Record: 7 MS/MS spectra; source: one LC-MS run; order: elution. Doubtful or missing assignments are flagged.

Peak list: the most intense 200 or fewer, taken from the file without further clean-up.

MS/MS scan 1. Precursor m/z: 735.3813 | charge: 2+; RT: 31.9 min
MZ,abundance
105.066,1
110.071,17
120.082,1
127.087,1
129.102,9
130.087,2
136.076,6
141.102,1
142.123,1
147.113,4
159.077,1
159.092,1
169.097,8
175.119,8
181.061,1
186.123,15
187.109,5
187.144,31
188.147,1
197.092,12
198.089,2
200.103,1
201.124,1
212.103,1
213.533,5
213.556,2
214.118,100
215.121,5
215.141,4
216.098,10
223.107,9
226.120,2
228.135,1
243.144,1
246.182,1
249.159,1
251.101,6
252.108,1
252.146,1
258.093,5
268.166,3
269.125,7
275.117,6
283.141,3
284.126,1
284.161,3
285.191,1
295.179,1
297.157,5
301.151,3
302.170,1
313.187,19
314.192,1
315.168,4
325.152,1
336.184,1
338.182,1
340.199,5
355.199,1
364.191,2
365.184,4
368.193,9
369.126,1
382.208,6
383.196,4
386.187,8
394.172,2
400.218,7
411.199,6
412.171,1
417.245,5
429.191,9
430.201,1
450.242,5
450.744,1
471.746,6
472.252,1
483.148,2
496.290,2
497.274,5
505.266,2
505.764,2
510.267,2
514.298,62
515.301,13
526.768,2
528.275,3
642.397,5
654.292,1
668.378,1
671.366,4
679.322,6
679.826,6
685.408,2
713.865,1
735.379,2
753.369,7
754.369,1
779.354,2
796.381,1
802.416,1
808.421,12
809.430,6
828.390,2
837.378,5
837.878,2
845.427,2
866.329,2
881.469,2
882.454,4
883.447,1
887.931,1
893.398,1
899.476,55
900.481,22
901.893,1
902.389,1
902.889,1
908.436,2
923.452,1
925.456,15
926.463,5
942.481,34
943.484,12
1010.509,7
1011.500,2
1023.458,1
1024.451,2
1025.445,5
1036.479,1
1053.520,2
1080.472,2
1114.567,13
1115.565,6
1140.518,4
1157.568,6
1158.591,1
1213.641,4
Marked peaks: 129.102 is y1-H2O | 130.087 is y1-NH3 | 147.113 is y1 | 169.097 is int VS-H2O | 186.123 is a2 | 187.109 is int VS | 197.092 is b2-NH3 | 214.118 is b2 | 215.121 is b2 M+1 | 216.098 is int SQ | 226.120 is int QP | 246.182 is y2 | 258.093 is int PC(+57.02) | 269.125 is int PGN | 283.141 is int NVS-H2O | 285.191 is a3 | 295.179 is b3-H2O | 297.157 is int VSQ-H2O | 301.151 is int NVS | 313.187 is b3 | 314.192 is b3 M+1 | 315.168 is int VSQ | 368.193 is int PGNV | 382.208 is b4-H2O | 383.196 is b4-NH3 | 400.218 is b4 | 417.245 is y4 | 429.191 is int PC(+57.02)K(+43.01) | 471.746 is y8^2 | 472.252 is y8^2 M+1 | 497.274 is y5-NH3 | 510.267 is b5-H2O | 514.298 is y5 | 515.301 is y5 M+1 | 528.275 is b5 | 668.378 is y6-NH3 | 685.408 is y6 | 735.379 is prec^2 | 845.427 is y7 | 925.456 is y8-NH3 | 926.463 is y8-NH3 M+1 | 942.481 is y8 | 943.484 is y8 M+1 | 1036.479 is b9-NH3 | 1053.520 is b9 | 1157.568 is y10
Call: VNVSQPC(+57.02)K(+43.01)PGNVK (0.90)
Monoisotopic mass: 1468.7456 Da
Order taken from the database: V1-N2, G10-N11

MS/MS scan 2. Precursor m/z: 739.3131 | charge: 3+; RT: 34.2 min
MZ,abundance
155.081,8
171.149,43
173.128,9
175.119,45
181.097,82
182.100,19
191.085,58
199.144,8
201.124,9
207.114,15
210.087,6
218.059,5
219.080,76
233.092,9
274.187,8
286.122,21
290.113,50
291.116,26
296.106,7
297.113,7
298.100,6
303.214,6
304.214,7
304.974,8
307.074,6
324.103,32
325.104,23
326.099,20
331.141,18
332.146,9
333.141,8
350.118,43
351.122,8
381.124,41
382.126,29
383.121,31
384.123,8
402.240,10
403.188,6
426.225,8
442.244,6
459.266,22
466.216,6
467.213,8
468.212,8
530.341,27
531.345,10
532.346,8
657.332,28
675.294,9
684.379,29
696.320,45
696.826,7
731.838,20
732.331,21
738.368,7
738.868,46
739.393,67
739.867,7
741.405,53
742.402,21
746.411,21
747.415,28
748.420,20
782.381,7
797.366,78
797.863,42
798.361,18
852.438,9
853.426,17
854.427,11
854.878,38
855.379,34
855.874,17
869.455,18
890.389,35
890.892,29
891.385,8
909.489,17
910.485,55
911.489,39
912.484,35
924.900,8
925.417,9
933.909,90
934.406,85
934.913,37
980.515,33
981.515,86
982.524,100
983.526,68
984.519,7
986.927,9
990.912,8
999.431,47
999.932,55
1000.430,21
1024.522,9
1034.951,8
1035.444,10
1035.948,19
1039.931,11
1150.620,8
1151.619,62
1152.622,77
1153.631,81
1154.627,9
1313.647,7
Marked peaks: nothing assigned
Call: not identified

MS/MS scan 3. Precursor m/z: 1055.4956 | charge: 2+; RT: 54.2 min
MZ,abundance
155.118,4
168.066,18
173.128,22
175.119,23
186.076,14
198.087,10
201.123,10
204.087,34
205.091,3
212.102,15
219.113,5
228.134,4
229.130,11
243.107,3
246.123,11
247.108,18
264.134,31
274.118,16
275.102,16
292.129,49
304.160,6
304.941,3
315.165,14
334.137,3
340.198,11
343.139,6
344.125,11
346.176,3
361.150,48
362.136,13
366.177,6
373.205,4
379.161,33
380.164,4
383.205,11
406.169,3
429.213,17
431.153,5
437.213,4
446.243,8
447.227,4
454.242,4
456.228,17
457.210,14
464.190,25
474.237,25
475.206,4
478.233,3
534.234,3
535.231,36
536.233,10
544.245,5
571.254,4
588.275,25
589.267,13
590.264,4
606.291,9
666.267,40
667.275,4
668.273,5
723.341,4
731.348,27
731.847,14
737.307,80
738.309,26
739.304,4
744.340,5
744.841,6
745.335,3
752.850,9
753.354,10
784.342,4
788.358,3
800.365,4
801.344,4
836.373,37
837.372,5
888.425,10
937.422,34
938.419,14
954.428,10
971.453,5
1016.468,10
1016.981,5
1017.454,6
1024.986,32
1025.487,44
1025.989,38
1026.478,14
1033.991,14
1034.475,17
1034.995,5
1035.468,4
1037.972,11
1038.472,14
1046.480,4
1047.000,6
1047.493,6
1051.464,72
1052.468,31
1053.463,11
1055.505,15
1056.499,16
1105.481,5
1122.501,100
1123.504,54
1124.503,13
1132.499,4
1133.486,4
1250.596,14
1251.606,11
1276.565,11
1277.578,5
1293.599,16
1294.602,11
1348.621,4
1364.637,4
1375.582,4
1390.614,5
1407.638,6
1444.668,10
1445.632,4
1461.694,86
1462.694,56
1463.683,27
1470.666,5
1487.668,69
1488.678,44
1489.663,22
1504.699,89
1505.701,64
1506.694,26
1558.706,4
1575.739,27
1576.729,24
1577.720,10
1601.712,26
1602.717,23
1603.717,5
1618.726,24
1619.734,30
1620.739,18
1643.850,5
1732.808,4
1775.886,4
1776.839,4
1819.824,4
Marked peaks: 173.128 is int SI-CO | 175.119 is y1 | 201.123 is int SI | 212.102 is int NP | 228.134 is int IN | 264.134 is a2 | 274.118 is b2-H2O | 275.102 is b2-NH3 | 292.129 is b2 | 304.160 is y2 | 315.165 is int SIN | 361.150 is b3-H2O | 362.136 is b3-NH3 | 379.161 is b3 | 380.164 is b3 M+1 | 383.205 is int PNK(+43.01) | 454.242 is int PNK(+43.01)A | 464.190 is y3 | 474.237 is b4-H2O | 535.231 is y4 | 536.233 is y4 M+1 | 588.275 is b5-H2O | 589.267 is b5-NH3 | 606.291 is b5 | 666.267 is y5 | 667.275 is y5 M+1 | 737.307 is y6 | 738.309 is y6 M+1 | 744.340 is y13-NH3^2 | 744.841 is y13-NH3^2 M+1 | 752.850 is y13^2 | 753.354 is y13^2 M+1 | 800.365 is b7-NH3 | 836.373 is y7 | 837.372 is y7 M+1 | 937.422 is y8 | 938.419 is y8 M+1 | 971.453 is b8-NH3 | 1046.480 is prec-H2O^2 | 1051.464 is y9 | 1052.468 is y9 M+1 | 1053.463 is y9 M+2 | 1105.481 is y10-NH3 | 1122.501 is y10 | 1123.504 is y10 M+1 | 1124.503 is y10 M+2 | 1276.565 is y11-NH3 | 1277.578 is y11-NH3 M+1 | 1293.599 is y11 | 1294.602 is y11 M+1 | 1390.614 is y12-NH3 | 1407.638 is y12 | 1487.668 is y13-NH3 | 1488.678 is y13-NH3 M+1 | 1504.699 is y13 | 1505.701 is y13 M+1 | 1506.694 is y13 M+2 | 1575.739 is b14 | 1576.729 is b14 M+1 | 1577.720 is b14 M+2 | 1601.712 is y14-NH3 | 1602.717 is y14-NH3 M+1 | 1603.717 is y14-NH3 M+2 | 1618.726 is y14 | 1619.734 is y14 M+1 | 1620.739 is y14 M+2
Call: QYSINPNK(+43.01)ANTVAMAC(+57.02)ER (0.90)
Monoisotopic mass: 2108.9732 Da
Order taken from the database: Q1-Y2

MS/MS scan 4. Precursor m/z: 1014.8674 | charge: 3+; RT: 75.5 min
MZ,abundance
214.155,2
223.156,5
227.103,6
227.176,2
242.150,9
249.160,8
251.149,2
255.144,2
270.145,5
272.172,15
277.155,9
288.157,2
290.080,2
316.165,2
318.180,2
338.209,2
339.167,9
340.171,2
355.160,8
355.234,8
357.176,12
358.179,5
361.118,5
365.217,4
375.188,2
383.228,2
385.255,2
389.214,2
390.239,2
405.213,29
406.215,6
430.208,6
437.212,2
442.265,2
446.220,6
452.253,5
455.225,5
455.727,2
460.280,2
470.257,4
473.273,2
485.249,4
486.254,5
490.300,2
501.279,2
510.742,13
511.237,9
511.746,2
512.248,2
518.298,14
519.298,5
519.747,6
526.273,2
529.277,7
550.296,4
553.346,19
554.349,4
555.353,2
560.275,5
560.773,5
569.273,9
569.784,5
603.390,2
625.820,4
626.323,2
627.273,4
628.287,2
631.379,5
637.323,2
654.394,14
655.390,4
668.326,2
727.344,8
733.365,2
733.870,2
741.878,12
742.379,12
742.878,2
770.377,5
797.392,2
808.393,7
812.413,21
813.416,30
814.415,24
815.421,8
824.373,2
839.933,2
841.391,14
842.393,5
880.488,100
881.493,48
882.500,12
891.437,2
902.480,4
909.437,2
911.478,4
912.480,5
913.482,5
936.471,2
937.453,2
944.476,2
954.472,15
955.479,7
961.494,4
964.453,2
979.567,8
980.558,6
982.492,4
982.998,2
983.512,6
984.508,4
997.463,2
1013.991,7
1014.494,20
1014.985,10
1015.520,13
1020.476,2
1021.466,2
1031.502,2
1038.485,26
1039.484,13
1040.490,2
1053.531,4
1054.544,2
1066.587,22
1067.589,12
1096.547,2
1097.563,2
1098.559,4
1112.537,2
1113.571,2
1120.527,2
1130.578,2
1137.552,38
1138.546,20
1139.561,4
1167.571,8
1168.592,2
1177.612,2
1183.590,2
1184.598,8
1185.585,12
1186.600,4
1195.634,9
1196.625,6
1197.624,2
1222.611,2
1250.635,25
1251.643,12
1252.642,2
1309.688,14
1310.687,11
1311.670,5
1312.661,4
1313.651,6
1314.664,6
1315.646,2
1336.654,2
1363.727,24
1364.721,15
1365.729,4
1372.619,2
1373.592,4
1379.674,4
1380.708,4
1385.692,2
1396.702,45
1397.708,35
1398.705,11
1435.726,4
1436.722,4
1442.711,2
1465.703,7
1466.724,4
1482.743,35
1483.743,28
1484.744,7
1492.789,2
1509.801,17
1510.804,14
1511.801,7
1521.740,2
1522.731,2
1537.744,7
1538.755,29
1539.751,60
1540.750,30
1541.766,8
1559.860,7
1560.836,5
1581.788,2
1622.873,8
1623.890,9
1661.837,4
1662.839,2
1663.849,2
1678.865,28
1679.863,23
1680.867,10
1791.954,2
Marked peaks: 255.144 is y4-NH3^2 | 405.213 is b7-H2O^2 | 733.365 is y6-NH3 | 961.494 is b16-NH3^2 | 983.512 is b8 | 984.508 is b8 M+1 | 1168.592 is y19-NH3^2 | 1250.635 is b21-NH3^2
Call: PTHRPTHRPTEHRPTHRPTHSLTHR (0.30); LQTNPNAGNINIIADLYAEVIGVLC(+57.02)LSR with an M+1 precursor (0.10); another sequence or form (0.60)
Different peptides fit this precursor.

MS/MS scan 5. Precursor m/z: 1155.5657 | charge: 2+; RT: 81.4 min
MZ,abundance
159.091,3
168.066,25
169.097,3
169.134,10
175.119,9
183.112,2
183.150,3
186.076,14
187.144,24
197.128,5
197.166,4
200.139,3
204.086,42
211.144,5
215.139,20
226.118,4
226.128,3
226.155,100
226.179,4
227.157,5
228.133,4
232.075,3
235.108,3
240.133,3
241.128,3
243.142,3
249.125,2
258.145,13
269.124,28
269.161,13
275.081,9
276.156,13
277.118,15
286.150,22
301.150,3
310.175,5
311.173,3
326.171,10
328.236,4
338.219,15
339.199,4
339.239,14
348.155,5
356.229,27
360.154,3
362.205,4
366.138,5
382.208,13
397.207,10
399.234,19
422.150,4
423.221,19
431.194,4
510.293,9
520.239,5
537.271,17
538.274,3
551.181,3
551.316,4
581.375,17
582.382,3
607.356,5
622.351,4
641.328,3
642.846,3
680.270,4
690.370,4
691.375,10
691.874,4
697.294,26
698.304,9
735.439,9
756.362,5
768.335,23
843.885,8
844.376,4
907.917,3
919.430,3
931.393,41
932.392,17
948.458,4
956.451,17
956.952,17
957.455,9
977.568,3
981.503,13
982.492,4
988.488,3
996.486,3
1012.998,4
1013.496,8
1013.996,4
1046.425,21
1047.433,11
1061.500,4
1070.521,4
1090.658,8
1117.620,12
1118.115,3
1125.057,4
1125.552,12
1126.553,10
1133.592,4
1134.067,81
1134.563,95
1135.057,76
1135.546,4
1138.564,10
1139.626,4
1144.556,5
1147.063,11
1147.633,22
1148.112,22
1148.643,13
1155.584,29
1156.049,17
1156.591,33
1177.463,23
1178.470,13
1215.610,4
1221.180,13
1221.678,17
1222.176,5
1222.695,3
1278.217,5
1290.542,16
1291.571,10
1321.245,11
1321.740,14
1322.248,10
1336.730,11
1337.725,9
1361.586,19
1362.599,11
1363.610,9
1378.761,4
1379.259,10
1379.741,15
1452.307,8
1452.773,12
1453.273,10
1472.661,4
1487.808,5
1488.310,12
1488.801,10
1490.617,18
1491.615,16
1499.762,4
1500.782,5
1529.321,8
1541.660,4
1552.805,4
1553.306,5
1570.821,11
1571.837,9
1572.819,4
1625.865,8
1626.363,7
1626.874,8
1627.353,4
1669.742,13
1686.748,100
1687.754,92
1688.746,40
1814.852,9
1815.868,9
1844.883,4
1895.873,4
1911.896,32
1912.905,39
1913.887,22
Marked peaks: 258.145 is y2-H2O | 269.124 is b2-NH3 | 276.156 is y2 | 286.150 is b2 | 339.239 is int LPK | 382.208 is b3-NH3 | 399.234 is b3 | 422.150 is int C(+57.02)NF | 423.221 is y3 | 431.194 is int DALM | 520.239 is y4-NH3 | 537.271 is y4 | 538.274 is y4 M+1 | 551.316 is b10-H2O^2 | 607.356 is b5-NH3 | 680.270 is y5-NH3 | 690.370 is b12^2 | 697.294 is y5 | 698.304 is y5 M+1 | 768.335 is y6 | 843.885 is y14^2 | 907.917 is y15^2 | 931.393 is y7 | 932.392 is y7 M+1 | 956.451 is y16^2 | 956.952 is y16^2 M+1 | 957.455 is y16^2 M+2 | 1012.998 is y17^2 | 1013.496 is y17^2 M+1 | 1013.996 is y17^2 M+2 | 1061.500 is y18-NH3^2 | 1147.063 is prec-NH3^2 | 1379.741 is b12 | 1490.617 is y12 | 1491.615 is y12 M+1 | 1669.742 is y14-NH3 | 1686.748 is y14 | 1687.754 is y14 M+1 | 1688.746 is y14 M+2 | 1814.852 is y15 | 1815.868 is y15 M+1 | 1911.896 is y16 | 1912.905 is y16 M+1
Call: K(+43.01)NLPKPVDALMEYAC(+57.02)NFEK (0.90)
Monoisotopic mass: 2309.1184 Da
Order taken from the database: K1-N2, P6-V7, D8-E12, E18-K19

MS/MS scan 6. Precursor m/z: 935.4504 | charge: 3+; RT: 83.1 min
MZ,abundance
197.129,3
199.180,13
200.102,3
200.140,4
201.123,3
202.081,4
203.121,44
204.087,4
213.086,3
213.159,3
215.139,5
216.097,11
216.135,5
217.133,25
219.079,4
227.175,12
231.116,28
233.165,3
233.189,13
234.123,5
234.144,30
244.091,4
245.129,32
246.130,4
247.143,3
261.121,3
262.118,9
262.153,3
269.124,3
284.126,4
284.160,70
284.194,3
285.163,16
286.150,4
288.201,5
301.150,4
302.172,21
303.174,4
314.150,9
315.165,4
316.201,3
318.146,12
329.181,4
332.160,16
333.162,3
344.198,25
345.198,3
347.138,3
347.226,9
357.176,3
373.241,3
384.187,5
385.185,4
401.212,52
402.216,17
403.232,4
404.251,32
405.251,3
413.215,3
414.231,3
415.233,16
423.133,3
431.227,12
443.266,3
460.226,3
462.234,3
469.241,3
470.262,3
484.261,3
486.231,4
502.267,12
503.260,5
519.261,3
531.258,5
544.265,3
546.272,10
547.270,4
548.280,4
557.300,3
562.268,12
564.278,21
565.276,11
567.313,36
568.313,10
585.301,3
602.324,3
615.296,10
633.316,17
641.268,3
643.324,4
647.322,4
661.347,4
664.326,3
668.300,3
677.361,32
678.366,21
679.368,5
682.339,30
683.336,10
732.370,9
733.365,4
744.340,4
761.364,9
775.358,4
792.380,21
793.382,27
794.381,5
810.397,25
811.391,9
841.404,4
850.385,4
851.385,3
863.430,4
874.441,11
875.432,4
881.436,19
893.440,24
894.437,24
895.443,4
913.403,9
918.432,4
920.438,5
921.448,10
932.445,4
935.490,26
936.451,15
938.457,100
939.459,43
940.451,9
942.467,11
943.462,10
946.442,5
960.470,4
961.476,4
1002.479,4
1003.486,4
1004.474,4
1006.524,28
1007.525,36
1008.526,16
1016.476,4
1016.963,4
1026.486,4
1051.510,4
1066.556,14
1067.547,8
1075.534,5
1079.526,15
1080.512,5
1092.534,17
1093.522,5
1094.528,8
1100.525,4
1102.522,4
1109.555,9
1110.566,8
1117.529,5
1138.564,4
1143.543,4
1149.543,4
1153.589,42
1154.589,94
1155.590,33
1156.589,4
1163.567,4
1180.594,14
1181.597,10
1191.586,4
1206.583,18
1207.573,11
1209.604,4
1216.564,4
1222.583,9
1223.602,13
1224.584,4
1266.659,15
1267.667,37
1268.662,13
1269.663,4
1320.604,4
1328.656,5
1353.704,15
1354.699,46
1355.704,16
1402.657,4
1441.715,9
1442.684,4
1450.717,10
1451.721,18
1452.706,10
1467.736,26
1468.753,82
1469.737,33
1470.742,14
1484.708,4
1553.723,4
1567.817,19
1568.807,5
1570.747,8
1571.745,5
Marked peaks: 203.121 is a2 | 216.135 is y2-H2O | 231.116 is b2 | 234.144 is y2 | 284.160 is y5^2 | 314.150 is int SPF-H2O | 318.146 is b3 | 329.181 is int TNI | 332.160 is int SPF | 333.162 is int SPF M+1 | 344.198 is int PFV | 345.198 is int PFV M+1 | 347.138 is int MTN | 347.226 is y3 | 357.176 is int NIE | 404.251 is y4 | 405.251 is y4 M+1 | 415.233 is int PFVA | 431.227 is int SPFV | 546.272 is y10-H2O^2 | 562.268 is b5 | 567.313 is y5 | 568.313 is y5 M+1 | 643.324 is b6-H2O | 647.322 is int PFVAMT | 664.326 is y6-H2O | 682.339 is y6 | 732.370 is b7 | 792.380 is y7-H2O | 810.397 is y7 | 881.436 is y8 | 920.438 is y9-H2O | 938.457 is y9 | 939.459 is y9 M+1 | 1092.534 is y10-NH3 | 1109.555 is y10 | 1110.566 is y10 M+1 | 1191.586 is b11 | 1206.583 is y11-NH3 | 1223.602 is y11 | 1320.604 is b24-H2O^2 | 1484.708 is y13
Call: VMSPFVAMTNIENFNK(+43.01)GAQDYGLSK (0.85); another sequence or form (0.15)
Monoisotopic mass: 2803.3309 Da
Order taken from the database: V1-M2, P4-F5, V6-A7, M8-I11, N13-F14, S24-K25

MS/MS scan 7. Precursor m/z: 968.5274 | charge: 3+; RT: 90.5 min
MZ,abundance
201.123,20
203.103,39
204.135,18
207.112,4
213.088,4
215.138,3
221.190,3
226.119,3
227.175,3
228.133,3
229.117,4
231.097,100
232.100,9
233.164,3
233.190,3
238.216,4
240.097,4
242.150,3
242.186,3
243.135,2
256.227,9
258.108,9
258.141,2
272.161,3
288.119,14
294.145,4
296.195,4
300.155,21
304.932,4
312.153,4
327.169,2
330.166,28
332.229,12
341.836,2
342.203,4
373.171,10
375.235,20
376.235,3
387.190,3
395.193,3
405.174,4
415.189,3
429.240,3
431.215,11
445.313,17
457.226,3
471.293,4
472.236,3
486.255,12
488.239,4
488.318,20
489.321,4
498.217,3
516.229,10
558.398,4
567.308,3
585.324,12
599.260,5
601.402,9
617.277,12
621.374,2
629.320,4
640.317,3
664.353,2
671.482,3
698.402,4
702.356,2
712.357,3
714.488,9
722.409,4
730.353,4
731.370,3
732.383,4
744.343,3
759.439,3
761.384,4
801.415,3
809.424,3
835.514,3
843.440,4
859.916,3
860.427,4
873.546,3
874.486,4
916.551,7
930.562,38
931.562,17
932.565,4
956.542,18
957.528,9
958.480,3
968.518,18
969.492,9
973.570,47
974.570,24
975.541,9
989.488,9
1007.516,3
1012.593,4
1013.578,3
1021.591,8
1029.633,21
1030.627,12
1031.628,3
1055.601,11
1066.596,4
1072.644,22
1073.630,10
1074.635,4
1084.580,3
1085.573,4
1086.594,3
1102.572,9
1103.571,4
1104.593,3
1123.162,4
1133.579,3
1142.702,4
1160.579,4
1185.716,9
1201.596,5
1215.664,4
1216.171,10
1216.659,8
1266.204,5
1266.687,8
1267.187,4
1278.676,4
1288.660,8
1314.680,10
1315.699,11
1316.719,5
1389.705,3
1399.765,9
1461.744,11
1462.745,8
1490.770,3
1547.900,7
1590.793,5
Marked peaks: 201.123 is int VT | 203.103 is a2 | 204.135 is y2 | 213.088 is b2-H2O | 215.138 is int EI-CO | 227.175 is int LI | 229.117 is int EV | 231.097 is b2 | 232.100 is b2 M+1 | 240.097 is int EQ-H2O | 242.150 is int QL | 242.186 is int KL | 243.135 is int EI | 258.108 is int EQ | 288.119 is int TGE | 300.155 is int GEI | 312.153 is b3-H2O | 330.166 is b3 | 342.203 is int IDL | 373.171 is int GSDL | 375.235 is y3 | 376.235 is y3 M+1 | 387.190 is int EVTG | 431.215 is b4 | 457.226 is int IDLD | 471.293 is y4-NH3 | 488.239 is b5 | 488.318 is y4 | 489.321 is y4 M+1 | 599.260 is b6-H2O | 601.402 is y5 | 617.277 is b6 | 712.357 is b7-H2O | 714.488 is y6 | 730.353 is b7 | 731.370 is b13^2 | 916.551 is y8 | 956.542 is y9-NH3 | 958.480 is b9 | 973.570 is y9 | 974.570 is y9 M+1 | 1021.591 is y18-NH3^2 | 1055.601 is y10-NH3 | 1072.644 is y10 | 1185.716 is y11 | 1201.596 is b11 | 1314.680 is b12 | 1461.744 is b13 | 1462.745 is b13 M+1 | 1590.793 is b14
Call: TEVTGEIDLDKLFEQLVGSDLILK(+43.01)GK (0.90)
Monoisotopic mass: 2902.5539 Da
Order taken from the database: T1-E2, D8-L9, D10-K11, S19-D20, G25-K26

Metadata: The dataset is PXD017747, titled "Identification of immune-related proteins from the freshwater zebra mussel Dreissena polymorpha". This one is from Dreissena polymorpha. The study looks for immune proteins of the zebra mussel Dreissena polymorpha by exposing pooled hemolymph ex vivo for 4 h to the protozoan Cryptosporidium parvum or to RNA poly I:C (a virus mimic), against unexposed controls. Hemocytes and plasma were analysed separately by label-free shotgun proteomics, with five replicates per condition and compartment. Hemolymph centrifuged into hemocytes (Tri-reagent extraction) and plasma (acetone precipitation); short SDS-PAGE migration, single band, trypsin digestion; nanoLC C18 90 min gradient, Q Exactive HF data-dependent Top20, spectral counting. Digestion: trypsin. Measured on Q Exactive HF.